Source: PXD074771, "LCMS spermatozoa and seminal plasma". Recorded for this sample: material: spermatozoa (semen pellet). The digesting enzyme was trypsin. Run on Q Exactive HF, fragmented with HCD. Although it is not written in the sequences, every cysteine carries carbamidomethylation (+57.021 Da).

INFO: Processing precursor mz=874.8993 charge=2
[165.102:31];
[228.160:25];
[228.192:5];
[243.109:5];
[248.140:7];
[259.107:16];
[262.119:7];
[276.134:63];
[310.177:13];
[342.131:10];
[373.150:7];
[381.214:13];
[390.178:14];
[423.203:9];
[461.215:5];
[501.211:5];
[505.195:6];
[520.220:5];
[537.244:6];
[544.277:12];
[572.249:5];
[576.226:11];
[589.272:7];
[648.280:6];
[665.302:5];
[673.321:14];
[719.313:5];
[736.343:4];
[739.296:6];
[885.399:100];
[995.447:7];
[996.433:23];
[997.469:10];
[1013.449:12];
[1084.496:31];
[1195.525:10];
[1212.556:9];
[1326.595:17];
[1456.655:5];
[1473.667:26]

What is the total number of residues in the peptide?
Length: 14 residues.

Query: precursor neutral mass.
A neutral mass of 1747.784 Da follows from (m/z − 1.00728) × 2.

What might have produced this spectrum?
{"FQFNQAQPDEYAYK": "confident, 99%"}

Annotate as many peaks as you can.
y7+ at 885.399; b2+ at 276.134; y9+ at 1084.496; y12+ at 1473.667; y8-NH3+ at 996.433; y11+ at 1326.595; b2-NH3+ at 259.107; internal-QFN at 390.178; y5+ at 673.321; y3+ at 381.214; y2+ at 310.177; y4+ at 544.277; y8+ at 1013.449; y10-NH3+ at 1195.525; internal-PDE at 342.131; b3+ at 423.203; y10+ at 1212.556; y8-H2O+ at 995.447; a2+ at 248.140; internal-FN at 262.119; internal-PDEYAY at 739.296; b5-NH3+ at 648.280; internal-PDEY at 505.195; b4+ at 537.244; b5+ at 665.302; internal-NQ at 243.109; b4-NH3+ at 520.220; internal-FNQA at 461.215; b6-NH3+ at 719.313; b6+ at 736.343

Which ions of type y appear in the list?
y2, y3, y4, y5, y7, y8, y9, y10, y11 and y12.